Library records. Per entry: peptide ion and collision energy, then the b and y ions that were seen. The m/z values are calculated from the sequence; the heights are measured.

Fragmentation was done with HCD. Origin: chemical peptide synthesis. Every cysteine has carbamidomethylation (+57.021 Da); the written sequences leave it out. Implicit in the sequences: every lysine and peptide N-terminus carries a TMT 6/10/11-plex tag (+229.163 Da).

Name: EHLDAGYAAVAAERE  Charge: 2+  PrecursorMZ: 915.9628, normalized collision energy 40
148.060	6	y1
304.162	28	y2
359.213	100	b1
433.204	5	y3
496.272	60	b2
504.241	8	y4
508.256	26	b7++
543.775	27	b8++
575.278	12	y5
579.293	9	b9++
609.356	12	b3
674.347	5	y6
724.383	44	b4
745.384	10	y7
795.420	9	b5
816.421	8	y8
852.441	29	b6
979.484	13	y9
1015.505	6	b7
1036.506	12	y10
1086.542	10	b8
1107.543	46	y11
1157.579	8	b9
1222.570	16	y12
1335.654	6	y13

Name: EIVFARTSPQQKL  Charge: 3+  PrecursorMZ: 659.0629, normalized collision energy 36
359.213	100	b1
421.768	50	y5++
472.297	75	b2
473.290	50	b6++
489.360	50	y2
571.365	100	b3
617.418	50	y3
718.434	75	b4
745.477	25	y4
752.446	50	y11++
789.471	25	b5
808.988	75	y12++
842.530	75	y5
929.562	50	y6

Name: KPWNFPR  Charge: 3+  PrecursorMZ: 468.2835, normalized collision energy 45
175.119	81	y1
210.124	4	y3++
272.172	70	y2
294.218	62	b1++
342.744	14	b2++
419.240	26	y3
435.784	43	b3++
492.805	55	b4++
533.283	33	y4
587.428	26	b1
719.362	33	y5
816.415	100	y6